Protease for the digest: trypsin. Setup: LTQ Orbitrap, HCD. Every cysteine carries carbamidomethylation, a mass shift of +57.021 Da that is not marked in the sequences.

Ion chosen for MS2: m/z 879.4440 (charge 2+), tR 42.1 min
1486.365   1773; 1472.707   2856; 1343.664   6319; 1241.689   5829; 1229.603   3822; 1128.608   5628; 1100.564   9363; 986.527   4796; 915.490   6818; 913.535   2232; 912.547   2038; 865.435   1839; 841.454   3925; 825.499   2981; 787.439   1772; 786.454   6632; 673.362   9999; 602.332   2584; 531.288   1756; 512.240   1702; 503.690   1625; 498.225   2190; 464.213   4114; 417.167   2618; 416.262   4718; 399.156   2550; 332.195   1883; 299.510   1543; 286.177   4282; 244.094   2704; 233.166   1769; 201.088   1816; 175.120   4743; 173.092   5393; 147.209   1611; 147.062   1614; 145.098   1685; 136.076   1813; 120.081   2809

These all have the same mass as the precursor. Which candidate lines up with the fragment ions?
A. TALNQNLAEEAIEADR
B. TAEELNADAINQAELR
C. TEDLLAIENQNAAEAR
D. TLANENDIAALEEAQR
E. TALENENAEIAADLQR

E (TALENENAEIAADLQR).

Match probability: 0.99
Labelled peaks: 145.098 a2; 173.092 b2; 175.120 y1; 201.088 int AE; 244.094 int EN; 286.177 b3; 416.262 y3; 512.240 b5-17; 531.288 y4; 602.332 y5; 673.362 y6; 786.454 y7; 915.490 y8; 986.527 y9; 1100.564 y10; 1229.603 y11; 1343.664 y12; 1472.707 y13